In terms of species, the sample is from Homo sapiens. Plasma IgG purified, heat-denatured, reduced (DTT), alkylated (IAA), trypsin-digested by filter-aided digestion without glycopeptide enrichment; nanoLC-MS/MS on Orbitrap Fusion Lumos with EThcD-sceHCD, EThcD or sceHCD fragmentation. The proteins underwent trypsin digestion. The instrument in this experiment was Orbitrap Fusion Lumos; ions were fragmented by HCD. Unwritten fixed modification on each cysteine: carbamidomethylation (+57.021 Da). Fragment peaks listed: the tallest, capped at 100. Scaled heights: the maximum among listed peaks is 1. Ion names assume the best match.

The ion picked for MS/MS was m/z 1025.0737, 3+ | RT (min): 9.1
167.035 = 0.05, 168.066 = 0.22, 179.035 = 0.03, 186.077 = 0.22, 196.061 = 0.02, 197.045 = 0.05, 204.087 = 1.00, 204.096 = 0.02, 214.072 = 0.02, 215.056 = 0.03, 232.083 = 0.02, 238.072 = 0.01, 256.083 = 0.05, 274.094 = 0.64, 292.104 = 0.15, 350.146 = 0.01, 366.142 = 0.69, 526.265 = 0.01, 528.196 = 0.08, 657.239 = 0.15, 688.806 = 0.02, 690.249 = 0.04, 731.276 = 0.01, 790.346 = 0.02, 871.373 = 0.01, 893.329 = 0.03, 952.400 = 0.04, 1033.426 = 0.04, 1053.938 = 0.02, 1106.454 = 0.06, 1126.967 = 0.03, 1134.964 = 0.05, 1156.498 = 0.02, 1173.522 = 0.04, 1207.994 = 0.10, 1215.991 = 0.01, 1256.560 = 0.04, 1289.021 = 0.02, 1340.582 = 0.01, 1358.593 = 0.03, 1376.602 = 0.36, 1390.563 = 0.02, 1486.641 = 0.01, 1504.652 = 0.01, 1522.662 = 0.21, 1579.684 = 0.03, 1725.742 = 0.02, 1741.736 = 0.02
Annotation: none
Possible peptides: not identified